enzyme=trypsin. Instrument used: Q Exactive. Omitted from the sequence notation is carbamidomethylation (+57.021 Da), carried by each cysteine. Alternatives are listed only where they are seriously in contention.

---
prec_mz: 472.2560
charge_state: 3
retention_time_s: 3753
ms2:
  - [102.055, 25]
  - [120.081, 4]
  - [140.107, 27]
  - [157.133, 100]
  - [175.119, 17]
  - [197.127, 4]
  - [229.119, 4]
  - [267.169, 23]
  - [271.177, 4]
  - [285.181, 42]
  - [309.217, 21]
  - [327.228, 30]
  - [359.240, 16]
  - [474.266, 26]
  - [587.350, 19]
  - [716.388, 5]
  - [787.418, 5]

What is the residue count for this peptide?
It has 13 residues.

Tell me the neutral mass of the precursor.
Subtract 1.00728 from the m/z and multiply the result by 3: 1413.746 Da.

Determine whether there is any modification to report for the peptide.
No, none to report.

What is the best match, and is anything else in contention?
IDNATLAELDALR, 0.99

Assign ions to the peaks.
175.119,y1
359.240,y3
474.266,y4
587.350,y5
716.388,y6
787.418,y7
229.119,b2
271.177,y2-NH3
102.055,immonium E

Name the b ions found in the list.
b2.

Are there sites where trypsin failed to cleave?
Zero missed sites.